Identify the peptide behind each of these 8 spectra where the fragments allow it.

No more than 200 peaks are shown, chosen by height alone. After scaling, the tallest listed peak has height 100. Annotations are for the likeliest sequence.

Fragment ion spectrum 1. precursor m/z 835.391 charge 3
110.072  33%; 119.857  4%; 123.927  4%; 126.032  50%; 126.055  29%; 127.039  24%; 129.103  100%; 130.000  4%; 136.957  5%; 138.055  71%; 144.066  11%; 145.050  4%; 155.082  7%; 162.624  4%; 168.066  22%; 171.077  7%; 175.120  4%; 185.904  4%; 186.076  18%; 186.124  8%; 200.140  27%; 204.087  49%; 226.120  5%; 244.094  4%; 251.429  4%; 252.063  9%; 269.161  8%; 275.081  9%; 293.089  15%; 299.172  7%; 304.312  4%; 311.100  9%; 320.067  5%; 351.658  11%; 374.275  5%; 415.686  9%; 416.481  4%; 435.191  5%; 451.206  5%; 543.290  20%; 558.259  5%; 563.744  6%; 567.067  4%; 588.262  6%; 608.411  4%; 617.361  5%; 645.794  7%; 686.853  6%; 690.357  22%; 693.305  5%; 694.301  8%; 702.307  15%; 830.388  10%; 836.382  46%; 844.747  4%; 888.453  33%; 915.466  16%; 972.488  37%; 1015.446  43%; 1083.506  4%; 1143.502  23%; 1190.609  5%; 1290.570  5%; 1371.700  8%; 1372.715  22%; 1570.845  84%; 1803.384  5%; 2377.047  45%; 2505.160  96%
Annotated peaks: 543.29 = y5 | 690.36 = y6 +F | 915.47 = y8 +PQ | 972.49 = y9 +G | 451.21 = b4 | 588.26 = b5 +H | 702.31 = b6 +N | 351.66 = b6(2+) | 415.69 = b7(2+) +Q | 1015.45 = b9 +GQ | 1143.50 = b10 +Q | 1290.57 = b11 +F | 645.79 = b11(2+) | 129.10 = y1-H2O | 435.19 = b8-H2O(2+) | 563.74 = b10-NH3(2+) | 694.30 = b12-NH3(2+) | 110.07 = Imm-H
Top hit: HGQQHNQGQQFNQGPQFNQGPK [high]
Matched intensity: 31%
Observed mass: 2503.151 Da
Order taken from the database: H1-Q4, G8-Q9, N12-Q13, P15-Q16, N18-K22

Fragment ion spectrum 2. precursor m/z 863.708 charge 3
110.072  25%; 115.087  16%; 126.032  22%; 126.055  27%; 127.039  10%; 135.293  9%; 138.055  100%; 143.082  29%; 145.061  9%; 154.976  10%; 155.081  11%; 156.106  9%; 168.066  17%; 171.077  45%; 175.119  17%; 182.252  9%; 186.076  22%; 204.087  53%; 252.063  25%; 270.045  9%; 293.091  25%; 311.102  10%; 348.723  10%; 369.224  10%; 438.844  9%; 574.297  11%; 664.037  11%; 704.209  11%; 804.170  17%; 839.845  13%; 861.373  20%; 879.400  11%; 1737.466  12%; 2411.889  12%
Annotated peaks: -
Top hit: unknown
Observed mass: 2588.102 Da

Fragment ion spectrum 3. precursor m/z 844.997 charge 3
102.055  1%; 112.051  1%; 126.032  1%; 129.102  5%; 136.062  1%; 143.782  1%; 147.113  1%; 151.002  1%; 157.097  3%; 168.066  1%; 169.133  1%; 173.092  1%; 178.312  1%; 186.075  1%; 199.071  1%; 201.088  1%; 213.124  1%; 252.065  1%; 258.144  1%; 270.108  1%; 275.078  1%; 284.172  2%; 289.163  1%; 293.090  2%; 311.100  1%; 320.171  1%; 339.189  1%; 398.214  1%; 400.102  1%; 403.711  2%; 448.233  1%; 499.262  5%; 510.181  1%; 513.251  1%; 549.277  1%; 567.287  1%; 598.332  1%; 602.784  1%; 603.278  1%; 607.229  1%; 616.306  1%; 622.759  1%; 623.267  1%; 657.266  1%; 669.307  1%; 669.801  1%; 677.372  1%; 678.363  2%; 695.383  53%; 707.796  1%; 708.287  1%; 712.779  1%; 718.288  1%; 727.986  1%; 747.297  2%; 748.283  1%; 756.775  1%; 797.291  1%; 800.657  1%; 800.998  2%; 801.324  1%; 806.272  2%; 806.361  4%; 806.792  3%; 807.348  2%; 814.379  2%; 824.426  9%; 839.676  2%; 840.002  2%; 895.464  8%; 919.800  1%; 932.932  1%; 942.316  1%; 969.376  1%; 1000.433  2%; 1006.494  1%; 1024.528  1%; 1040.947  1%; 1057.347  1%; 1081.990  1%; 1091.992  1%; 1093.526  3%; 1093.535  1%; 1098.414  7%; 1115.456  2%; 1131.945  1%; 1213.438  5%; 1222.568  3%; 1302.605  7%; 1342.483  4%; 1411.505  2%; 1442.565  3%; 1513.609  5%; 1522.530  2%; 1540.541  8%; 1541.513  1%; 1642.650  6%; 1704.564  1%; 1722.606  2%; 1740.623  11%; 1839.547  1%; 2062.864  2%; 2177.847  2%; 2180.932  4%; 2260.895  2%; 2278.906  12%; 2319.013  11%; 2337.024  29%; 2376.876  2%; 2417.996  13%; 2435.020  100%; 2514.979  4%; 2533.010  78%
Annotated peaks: 147.11 = y1 +K | 284.17 = y2 +H | 398.21 = y3 +N | 499.26 = y4 +T | 598.33 = y5 +V | 695.38 = y6 +P | 824.43 = y7 +E | 895.46 = y8 +A | 448.23 = y8(2+) | 718.29 = y12(2+) | 2376.88 = y20 | 157.10 = b2 +GV | 258.14 = b3 +T | 616.31 = b6 +DSR | 969.38 = b9 +S[+79.9663]EG | 1098.41 = b10 +E | 1213.44 = b11 +D | 607.23 = b11(2+) | 1342.48 = b12 +E | 919.80 = b16(2+) | 677.37 = y6-H2O | 678.36 = y6-NH3 | 339.19 = y6-H2O(2+) | 403.71 = y7-H2O(2+) | 1006.49 = y9-H2O | 1093.53 = y10-H3PO4 | 1222.57 = y11-H3PO4 | 669.31 = y12-H3PO4(2+) | 2177.85 = y19-H3PO4 | 2278.91 = y20-H3PO4 | 814.38 = b8-H3PO4 | 1000.43 = b10-H3PO4 | 1115.46 = b11-H3PO4 | 622.76 = b12-H3PO4(2+) | 1411.51 = b13-H3PO4 | 1540.54 = b14-H3PO4 | 1740.62 = b16-H3PO4 | 129.10 = a2 | 549.28 = internal-PVTNH | 102.06 = Imm-E
Top hit: GVTDSRS[+79.9663]EGEDES[+79.9663]EAEPVTNHK [fairly high] or GVTDS[+79.9663]RSEGEDES[+79.9663]EAEPVTNHK [very low]
Matched intensity: 34%
Observed mass: 2531.969 Da
Order taken from the database: G1-V2, D4-R6, S7-G9, S13-E14

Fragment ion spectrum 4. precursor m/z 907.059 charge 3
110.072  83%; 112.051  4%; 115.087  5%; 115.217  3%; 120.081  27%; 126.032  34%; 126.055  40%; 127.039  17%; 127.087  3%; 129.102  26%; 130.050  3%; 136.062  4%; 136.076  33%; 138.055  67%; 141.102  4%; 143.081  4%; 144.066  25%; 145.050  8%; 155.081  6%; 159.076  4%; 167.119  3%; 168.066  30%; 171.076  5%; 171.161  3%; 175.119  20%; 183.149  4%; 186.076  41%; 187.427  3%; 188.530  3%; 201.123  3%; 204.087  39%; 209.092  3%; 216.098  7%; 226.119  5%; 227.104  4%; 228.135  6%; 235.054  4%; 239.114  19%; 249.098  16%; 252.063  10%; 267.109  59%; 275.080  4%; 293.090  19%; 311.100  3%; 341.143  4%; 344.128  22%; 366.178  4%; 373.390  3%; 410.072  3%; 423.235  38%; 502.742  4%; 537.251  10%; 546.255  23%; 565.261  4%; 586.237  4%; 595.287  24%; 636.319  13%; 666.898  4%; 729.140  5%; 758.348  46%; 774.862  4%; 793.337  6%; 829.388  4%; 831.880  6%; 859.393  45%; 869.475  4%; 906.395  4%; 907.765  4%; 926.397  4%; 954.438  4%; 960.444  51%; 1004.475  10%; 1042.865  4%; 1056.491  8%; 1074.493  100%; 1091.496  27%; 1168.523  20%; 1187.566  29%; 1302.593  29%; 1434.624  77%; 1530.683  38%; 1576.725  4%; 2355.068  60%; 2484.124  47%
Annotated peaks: 175.12 = y1 +R | 423.24 = y3 +TF | 595.29 = y5 +GD | 758.35 = y6 +Y | 859.39 = y7 +T | 960.44 = y8 +T | 1074.49 = y9 +N | 1187.57 = y10 +L | 1302.59 = y11 +D | 1530.68 = y13 +PM | 267.11 = b2 +HE | 366.18 = b3 +V | 636.32 = b5 +NR | 1056.49 = y9-H2O | 2355.07 = y21-H3PO4 | 2484.12 = y22-H3PO4 | 249.10 = b2-H2O | 1004.48 = b9-H3PO4 | 502.74 = b9-H3PO4(2+) | 1091.50 = b10-H3PO4 | 546.26 = b10-H3PO4(2+) | 586.24 = b10-H2O(2+) | 1434.62 = b13-H3PO4 | 239.11 = a2 | 159.08 = internal-AS | 216.10 = internal-NT | 228.14 = internal-LN | 344.13 = internal-PMD | 110.07 = Imm-H | 120.08 = Imm-F | 136.08 = Imm-Y
Top hit: HEVNRPMS[+79.9663]ASPMDLNTTYGDTFR [medium] or HEVNRPMSAS[+79.9663]PMDLNTTYGDTFR [very low]
Observed mass: 2718.155 Da

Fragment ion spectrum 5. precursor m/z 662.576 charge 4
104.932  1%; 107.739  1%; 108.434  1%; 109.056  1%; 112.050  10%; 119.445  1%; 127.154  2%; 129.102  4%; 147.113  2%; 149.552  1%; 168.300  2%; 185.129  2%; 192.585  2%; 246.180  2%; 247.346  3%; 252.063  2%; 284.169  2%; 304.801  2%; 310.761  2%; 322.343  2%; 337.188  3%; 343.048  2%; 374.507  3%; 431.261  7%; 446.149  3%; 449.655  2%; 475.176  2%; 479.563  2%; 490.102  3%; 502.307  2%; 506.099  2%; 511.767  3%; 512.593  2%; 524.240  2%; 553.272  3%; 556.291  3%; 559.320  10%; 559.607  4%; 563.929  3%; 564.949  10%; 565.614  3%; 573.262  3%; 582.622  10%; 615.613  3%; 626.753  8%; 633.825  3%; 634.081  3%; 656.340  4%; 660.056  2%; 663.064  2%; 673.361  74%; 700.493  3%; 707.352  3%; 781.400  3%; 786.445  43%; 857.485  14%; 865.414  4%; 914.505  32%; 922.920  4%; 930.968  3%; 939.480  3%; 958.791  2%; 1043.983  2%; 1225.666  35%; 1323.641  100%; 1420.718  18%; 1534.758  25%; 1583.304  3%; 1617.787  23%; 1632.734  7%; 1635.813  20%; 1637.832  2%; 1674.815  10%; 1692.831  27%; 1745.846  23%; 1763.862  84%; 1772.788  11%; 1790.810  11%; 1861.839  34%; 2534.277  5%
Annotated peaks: 147.11 = y1 +K | 246.18 = y2 +V | 431.26 = y4 +AN | 559.32 = y5 +Q | 673.36 = y6 +N | 337.19 = y6(2+) | 786.45 = y7 +I | 857.49 = y8 +A | 914.51 = y9 +G | 1632.73 = b14 | 1790.81 = b16 +TG | 1861.84 = b17 +A | 129.10 = y1-H2O | 656.34 = y6-NH3 | 556.29 = y11-H2O(2+) | 707.35 = y14-NH3(2+) | 511.77 = b9-H3PO4(2+) | 1420.72 = b13-H3PO4 | 1534.76 = b14-H3PO4 | 1635.81 = b15-H3PO4 | 1692.83 = b16-H3PO4 | 1772.79 = b16-H2O | 1763.86 = b17-H3PO4 | 922.92 = b17-NH3(2+) | 185.13 = internal-AI
Top hit: NS[+79.9663]REEAKPKPSVDNTGAINQANVK [low] or NSREEAKPKPS[+79.9663]VDNTGAINQANVK [very low]
Observed mass: 2646.275 Da

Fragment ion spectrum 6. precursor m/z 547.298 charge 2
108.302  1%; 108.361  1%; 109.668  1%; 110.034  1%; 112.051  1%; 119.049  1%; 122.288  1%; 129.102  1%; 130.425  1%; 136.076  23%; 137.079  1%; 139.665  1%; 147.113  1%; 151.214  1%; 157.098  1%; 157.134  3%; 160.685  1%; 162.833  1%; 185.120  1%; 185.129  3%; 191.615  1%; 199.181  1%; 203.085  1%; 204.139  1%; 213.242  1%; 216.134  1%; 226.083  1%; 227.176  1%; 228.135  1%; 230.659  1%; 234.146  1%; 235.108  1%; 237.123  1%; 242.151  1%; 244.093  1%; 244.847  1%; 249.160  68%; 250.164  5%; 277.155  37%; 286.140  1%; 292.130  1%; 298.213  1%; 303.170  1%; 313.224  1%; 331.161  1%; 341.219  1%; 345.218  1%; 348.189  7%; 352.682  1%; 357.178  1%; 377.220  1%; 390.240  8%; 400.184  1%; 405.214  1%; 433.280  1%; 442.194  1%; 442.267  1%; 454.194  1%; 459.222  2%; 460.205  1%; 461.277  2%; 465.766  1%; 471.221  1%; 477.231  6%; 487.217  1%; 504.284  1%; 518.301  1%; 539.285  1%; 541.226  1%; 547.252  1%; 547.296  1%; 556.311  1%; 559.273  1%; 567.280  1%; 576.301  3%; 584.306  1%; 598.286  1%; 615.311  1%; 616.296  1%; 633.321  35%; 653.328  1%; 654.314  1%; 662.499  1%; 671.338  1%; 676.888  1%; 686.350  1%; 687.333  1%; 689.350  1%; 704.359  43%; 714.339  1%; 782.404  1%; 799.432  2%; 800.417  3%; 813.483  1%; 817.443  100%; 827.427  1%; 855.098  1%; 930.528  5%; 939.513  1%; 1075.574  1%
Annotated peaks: 147.11 = y1 +K | 234.15 = y2 +S | 348.19 = y3 +N | 704.36 = y6 +ELN | 352.68 = y6(2+) | 817.44 = y7 +L | 930.53 = y8 +L | 465.77 = y8(2+) | 277.16 = b2 +YL | 390.24 = b3 +L | 129.10 = y1-H2O | 216.13 = y2-H2O | 331.16 = y3-NH3 | 686.35 = y6-H2O | 687.33 = y6-NH3 | 799.43 = y7-H2O | 800.42 = y7-NH3 | 249.16 = a2 | 547.30 = parent(2+) | 199.18 = internal-LL-CO | 227.18 = internal-LL | 228.14 = internal-LN | 357.18 = internal-ELN | 471.22 = internal-ELNN | 136.08 = Imm-Y | 137.08 = Imm-Y+i | 250.16 = a2+i
Top hit: YLLELNNSK [fairly high]
Matched intensity: 81%
Observed mass: 1092.581 Da
Order taken from the database: E4-N6

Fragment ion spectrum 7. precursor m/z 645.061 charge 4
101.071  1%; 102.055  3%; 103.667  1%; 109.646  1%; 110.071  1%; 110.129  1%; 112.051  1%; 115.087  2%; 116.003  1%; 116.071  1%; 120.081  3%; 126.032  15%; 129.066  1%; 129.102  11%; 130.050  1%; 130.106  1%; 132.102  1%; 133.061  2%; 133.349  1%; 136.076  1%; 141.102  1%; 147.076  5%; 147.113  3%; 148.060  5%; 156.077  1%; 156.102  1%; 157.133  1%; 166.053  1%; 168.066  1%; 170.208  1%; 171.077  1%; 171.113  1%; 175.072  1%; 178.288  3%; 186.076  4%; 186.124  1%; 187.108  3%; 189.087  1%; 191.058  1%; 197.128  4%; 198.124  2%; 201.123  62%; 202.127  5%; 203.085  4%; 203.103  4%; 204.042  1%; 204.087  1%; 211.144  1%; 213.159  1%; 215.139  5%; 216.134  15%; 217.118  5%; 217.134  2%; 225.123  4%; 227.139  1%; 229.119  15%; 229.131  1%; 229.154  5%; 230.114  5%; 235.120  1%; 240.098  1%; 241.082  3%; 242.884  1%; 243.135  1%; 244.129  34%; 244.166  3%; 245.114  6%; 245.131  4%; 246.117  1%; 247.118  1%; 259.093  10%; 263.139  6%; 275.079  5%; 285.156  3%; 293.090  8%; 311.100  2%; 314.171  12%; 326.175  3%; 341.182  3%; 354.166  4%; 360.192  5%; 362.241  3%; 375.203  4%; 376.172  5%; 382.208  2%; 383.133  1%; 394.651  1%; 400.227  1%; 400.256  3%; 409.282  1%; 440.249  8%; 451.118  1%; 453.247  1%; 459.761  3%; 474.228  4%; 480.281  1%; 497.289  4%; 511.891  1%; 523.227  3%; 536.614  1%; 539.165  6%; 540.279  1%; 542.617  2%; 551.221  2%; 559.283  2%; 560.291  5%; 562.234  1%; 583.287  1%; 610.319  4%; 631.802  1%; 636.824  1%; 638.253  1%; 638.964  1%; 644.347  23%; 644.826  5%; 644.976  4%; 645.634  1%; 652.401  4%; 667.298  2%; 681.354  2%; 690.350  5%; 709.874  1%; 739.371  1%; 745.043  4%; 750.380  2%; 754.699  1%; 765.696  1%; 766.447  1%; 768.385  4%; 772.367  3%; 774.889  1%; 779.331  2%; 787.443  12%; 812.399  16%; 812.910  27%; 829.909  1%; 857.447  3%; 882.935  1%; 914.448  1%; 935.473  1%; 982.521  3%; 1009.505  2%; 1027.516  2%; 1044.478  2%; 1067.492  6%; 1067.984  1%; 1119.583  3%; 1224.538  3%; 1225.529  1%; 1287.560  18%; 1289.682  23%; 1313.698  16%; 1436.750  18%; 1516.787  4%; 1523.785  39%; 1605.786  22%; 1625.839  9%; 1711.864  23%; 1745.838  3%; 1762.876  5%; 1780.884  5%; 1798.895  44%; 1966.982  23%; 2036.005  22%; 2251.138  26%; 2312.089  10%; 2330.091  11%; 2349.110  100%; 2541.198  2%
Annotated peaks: 147.11 = y1 +K | 362.24 = y3 +SK | 766.45 = y6 +QYL | 982.52 = y8 +TD | 1119.58 = y9 +H | 560.29 = y9(2+) | 1289.68 = y11 +GL | 1436.75 = y12 +F | 1523.79 = y13 +S | 812.91 = y14(2+) +T | 1711.86 = y15 +S | 1798.90 = y16 +S | 935.47 = y17(2+) +A | 1966.98 = y18 +P | 1067.49 = y19(2+) +S[+79.9663] | 754.70 = y20(3+) +K | 2349.11 = y21 +S | 229.12 = b2 +DI | 779.33 = b7 | 129.10 = y1-H2O | 636.82 = y11-NH3(2+) | 709.87 = y12-H2O(2+) | 1780.88 = y16-H2O | 2036.01 = y19-H3PO4 | 2251.14 = y21-H3PO4 | 610.32 = b6-H3PO4 | 681.35 = b7-H3PO4 | 341.18 = b7-H3PO4(2+) | 768.39 = b8-H3PO4 | 562.23 = b11-H2O(2+) | 201.12 = a2 | 147.08 = internal-SS-CO | 171.08 = internal-ST-H2O | 171.11 = internal-GL | 175.07 = internal-SS | 189.09 = internal-ST | 198.12 = internal-SK-H2O | 216.13 = internal-SK | 383.13 = internal-SKS[+79.9663] | 101.07 = Imm-Q | 110.07 = Imm-H | 120.08 = Imm-F | 136.08 = Imm-Y | 130.11 = y1-H2O+i | 202.13 = a2+i | 1067.98 = y19(2+)+i
Top hit: DISKS[+79.9663]PASSTSFGLHTDQYLSKK [fairly high] or DIS[+79.9663]KSPASSTSFGLHTDQYLSKK [very low]
Matched intensity: 53%
Observed mass: 2576.215 Da
Order taken from the database: D1-I2, G13-L14, T16-D17, Q18-L20, S21-K22

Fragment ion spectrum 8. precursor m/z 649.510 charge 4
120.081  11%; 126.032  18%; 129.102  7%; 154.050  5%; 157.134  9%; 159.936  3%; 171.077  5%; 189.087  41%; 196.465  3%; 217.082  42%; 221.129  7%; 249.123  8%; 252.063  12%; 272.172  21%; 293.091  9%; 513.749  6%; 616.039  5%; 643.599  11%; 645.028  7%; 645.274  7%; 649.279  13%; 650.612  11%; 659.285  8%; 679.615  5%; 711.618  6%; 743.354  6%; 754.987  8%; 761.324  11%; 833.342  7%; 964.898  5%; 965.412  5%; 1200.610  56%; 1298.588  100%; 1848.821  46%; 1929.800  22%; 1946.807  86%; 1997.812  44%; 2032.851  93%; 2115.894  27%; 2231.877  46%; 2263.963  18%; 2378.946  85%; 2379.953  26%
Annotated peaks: 272.17 = y2 +PR | 513.75 = y9(2+) | 743.35 = y13(2+) | 2231.88 = y19 | 2378.95 = y20 +F | 217.08 = b2 +SE | 2032.85 = y18-H3PO4 | 189.09 = a2 | 120.08 = Imm-F | 2379.95 = y20+i
Top hit: SEFTSS[+79.9663]M[+15.9949]DESEKDSHASDKEPR [very low] or SEFTS[+79.9663]SM[+15.9949]DESEKDSHASDKEPR [very low] or SEFT[+79.9663]SSM[+15.9949]DESEKDSHASDKEPR [very low]
Observed mass: 2594.011 Da

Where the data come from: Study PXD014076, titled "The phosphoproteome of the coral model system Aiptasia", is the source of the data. The sample was sourced from Exaiptasia diaphana. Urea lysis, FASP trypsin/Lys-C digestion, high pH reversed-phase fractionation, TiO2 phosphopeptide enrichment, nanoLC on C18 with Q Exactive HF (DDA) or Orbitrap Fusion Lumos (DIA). The proteins were cleaved with trypsin. These are deconvoluted peaks, so an ion of higher charge, the precursor included, can appear at its 1+ m/z.